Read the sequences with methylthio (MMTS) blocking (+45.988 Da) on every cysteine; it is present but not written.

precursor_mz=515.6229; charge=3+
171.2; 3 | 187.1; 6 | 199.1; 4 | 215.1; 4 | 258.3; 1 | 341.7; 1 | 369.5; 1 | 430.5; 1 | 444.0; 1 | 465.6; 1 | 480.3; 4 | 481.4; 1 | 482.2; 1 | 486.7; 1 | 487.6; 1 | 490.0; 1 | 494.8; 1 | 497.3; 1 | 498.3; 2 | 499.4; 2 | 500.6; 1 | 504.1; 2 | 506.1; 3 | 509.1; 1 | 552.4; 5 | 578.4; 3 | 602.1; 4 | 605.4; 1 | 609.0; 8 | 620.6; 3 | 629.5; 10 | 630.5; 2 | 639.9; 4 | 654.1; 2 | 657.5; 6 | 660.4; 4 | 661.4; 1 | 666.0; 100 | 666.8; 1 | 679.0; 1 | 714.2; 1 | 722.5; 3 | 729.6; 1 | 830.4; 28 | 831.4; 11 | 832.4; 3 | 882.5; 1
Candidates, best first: {"TLNLEDAEISAIKK": "probable"}
Mods: none
Elemental formula: C67H117N17O24
Precursor error: +0.7 ppm
Matched intensity: 50%
Bond coverage: 4 of 13
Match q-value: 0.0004
Precursor neutral mass: 1543.847 Da
Residues whose order the peaks leave open: E5-K14
Peak annotations: a2 187.1; b2 215.1; y10++ 552.4; y11++ 609.0; y12++ 666.0; y13++ 722.5

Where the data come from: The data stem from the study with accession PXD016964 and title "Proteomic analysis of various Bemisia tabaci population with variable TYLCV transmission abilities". The sample material stems from Bemisia tabaci. Conditions of this sample: material: whole adult insects; medium: cotton seedlings. Digest: trypsin. What were the spectra measured on? LTQ Orbitrap Velos. The fragment scans are low resolution (about ±0.5 m/z).